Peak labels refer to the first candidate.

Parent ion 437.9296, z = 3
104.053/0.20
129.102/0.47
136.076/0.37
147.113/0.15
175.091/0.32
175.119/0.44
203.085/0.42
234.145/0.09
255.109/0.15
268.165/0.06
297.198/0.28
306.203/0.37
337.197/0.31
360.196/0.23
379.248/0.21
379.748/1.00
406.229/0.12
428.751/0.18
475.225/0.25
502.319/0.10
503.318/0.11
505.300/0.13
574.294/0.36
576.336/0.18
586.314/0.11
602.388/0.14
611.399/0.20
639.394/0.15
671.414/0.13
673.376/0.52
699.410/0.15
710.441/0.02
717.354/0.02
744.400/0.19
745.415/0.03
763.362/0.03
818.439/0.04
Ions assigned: 129.102 [y1-H2O], 147.113 [y1], 234.145 [y2], 268.165 [int PAV], 337.197 [y7++], 406.229 [y4], 505.300 [y5], 576.336 [y6], 611.399 [a6], 639.394 [b6]
Candidates:
- GRKPSLPAVTASK	very strong, 99%
Modified residues: none
Precursor error: -0.0 ppm
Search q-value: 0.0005
Taxon: Mus musculus
Neutral mass: 1310.767 Da
Order taken from the database: G1-L6, T10-A11

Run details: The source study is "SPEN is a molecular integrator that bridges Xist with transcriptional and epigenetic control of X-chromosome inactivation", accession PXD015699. Organism: Mus musculus. Recorded for this sample: material: nuclear extract; extract: GFP-trap immunoprecipitate. Protease: trypsin. MS instrument: Q Exactive HF-X | fragmentation: HCD.